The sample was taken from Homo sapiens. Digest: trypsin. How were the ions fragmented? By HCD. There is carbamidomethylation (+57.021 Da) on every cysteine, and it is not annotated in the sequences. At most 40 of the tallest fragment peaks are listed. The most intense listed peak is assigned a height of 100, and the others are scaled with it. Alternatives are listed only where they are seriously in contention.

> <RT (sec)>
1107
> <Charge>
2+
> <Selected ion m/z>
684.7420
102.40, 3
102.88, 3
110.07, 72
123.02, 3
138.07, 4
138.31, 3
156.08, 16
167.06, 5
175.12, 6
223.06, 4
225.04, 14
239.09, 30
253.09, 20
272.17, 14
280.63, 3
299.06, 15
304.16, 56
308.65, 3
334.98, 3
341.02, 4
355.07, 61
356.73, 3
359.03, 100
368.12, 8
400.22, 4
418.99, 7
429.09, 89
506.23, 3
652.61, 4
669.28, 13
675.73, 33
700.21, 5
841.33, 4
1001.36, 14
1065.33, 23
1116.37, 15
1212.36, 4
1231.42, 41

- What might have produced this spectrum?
  1. HN(deam)DCGDYSDER 99%

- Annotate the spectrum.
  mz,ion
110.07,imm. H
304.16,y2+
1231.42,y10+
675.73,prec-H2O++
1065.33,b9+
253.09,b2+
1116.37,y9+
1001.36,y8+
669.28,y5+
368.12,b3+
175.12,y1+
700.21,b6+
841.33,y7+